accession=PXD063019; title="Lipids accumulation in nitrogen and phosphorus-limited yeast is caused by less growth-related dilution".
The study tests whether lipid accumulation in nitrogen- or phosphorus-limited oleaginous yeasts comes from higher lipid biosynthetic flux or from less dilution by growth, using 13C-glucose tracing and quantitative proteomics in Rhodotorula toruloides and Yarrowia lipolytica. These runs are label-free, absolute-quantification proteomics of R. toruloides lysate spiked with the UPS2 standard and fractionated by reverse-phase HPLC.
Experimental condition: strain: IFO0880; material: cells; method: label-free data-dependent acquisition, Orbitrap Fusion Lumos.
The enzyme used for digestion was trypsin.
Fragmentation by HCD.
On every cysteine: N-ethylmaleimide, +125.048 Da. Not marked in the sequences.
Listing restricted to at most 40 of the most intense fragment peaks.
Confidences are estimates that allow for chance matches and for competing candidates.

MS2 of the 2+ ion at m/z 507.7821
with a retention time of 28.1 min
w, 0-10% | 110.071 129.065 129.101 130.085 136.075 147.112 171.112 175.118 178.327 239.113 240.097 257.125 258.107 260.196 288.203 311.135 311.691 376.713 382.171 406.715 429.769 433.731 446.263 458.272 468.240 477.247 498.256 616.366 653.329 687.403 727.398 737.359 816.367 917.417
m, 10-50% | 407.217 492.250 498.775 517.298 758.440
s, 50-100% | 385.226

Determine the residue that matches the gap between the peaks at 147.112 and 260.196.
Gap of 113.084 observed, consistent with residue mass 113.084 for leucine or isoleucine (L/I).

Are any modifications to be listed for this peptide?
The answer is no.

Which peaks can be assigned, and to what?
147.112 y(1); 260.196 y(2); 446.263 y(4); 517.298 y(5); 616.366 y(6); 687.403 y(7); 758.440 y(8); 257.125 b(2); 129.101 y(1)-H2O; 130.085 y(1)-NH3; 239.113 b(2)-H2O; 240.097 b(2)-NH3; 311.135 b(3)-NH3; 382.171 b(4)-NH3; 737.359 b(8)-H2O; 498.775 p-H2O^2; 258.107 int(AAD)

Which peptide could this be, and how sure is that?
QQAAVAADIK
Confidence in the match: 0.99
Next best: -

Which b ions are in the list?
b2.